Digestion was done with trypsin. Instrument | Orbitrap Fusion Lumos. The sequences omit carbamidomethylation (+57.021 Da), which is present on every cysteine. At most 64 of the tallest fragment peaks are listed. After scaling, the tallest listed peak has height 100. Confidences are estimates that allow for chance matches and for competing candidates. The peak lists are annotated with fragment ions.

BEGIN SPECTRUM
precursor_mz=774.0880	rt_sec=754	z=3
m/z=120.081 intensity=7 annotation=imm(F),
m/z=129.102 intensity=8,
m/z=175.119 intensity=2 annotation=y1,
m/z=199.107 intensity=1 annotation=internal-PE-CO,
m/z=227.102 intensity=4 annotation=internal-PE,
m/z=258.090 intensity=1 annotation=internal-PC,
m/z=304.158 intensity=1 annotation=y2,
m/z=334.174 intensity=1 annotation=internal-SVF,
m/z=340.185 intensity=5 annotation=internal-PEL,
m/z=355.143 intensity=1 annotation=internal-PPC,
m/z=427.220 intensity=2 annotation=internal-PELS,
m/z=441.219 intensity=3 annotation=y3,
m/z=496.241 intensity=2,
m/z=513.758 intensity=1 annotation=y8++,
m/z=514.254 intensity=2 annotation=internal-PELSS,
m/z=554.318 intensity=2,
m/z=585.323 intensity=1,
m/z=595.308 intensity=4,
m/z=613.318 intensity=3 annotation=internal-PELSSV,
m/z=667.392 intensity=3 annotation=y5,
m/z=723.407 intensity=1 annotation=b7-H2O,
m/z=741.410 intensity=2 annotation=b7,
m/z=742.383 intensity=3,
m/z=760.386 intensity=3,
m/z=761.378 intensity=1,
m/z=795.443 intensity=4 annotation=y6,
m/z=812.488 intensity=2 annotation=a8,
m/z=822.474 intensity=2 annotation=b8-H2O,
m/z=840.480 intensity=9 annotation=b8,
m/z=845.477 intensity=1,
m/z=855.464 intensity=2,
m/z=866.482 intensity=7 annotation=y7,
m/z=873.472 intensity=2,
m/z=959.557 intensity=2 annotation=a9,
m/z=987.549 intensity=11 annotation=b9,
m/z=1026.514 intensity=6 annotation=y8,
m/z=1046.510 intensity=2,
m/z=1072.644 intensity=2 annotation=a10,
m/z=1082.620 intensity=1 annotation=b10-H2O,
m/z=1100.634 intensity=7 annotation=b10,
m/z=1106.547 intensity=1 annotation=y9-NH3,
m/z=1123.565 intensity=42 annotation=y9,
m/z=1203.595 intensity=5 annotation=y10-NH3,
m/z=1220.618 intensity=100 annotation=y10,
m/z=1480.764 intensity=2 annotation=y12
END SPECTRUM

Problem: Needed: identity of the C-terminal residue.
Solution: Arginine, symbol R.

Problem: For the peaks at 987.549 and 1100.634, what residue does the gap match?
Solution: Gap: 113.085 | Match: leucine or isoleucine (L/I) | Residue mass: 113.084

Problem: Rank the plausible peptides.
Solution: KVPELSSVFLPPCAQLLHER (confidence 99%)

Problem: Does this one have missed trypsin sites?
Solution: Missed after K1; count 1.

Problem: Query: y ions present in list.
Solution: y1, y2, y3, y5, y6, y7, y8, y9, y10 and y12.

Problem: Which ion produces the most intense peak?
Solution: Identity of m/z 1220.618: y10 - the last 10 residues (PPCAQLLHER), charge 1+.

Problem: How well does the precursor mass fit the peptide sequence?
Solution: The expected m/z is 774.0876, making the error +0.5 ppm.